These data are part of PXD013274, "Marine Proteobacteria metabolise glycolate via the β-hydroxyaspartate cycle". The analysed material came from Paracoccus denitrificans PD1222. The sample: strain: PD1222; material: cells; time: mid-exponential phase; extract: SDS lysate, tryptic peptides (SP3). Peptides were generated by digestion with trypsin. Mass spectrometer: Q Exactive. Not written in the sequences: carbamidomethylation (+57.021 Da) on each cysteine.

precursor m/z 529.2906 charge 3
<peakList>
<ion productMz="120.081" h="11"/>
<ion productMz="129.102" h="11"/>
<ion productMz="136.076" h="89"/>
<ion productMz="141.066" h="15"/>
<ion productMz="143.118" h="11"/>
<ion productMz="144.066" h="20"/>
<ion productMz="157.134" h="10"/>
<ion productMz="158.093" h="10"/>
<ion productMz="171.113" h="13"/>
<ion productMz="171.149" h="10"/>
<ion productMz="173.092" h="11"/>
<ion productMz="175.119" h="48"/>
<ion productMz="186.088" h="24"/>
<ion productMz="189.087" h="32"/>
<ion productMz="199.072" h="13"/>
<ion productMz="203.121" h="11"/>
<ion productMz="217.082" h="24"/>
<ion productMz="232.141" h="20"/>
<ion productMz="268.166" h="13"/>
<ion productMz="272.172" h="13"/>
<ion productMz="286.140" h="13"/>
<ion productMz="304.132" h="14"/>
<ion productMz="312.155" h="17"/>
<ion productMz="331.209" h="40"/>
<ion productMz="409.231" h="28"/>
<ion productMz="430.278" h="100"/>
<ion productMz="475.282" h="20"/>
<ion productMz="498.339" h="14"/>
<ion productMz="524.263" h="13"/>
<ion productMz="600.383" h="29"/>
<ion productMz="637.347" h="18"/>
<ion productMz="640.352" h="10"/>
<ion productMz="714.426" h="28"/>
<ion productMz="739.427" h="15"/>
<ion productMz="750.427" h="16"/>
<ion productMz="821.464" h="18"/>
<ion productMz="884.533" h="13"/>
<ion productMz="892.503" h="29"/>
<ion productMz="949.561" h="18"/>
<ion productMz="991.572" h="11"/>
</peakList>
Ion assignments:
- y1, 175.119
- y2, 232.141
- y3, 331.209
- y4, 430.278
- y6, 600.383
- y7, 714.426
- y9, 884.533
- b2, 217.082
- y1-NH3, 158.093
- b2-H2O, 199.072
- b3-H2O, 312.155
- a2, 189.087
- int. LG-CO, 143.118
- int. LG, 171.113
- int. NA, 186.088
- int. LGD, 286.140
Leading candidate: DTLGDLSGLNAVVVGR
Probability correct: 0.99
Alternatives: none
Modifications: none; Monoisotopic mass: 1584.8471 Da; Precursor mass error: +1.8 ppm; Bonds covered: 8 of 15; Precursor neutral mass: 1584.850 Da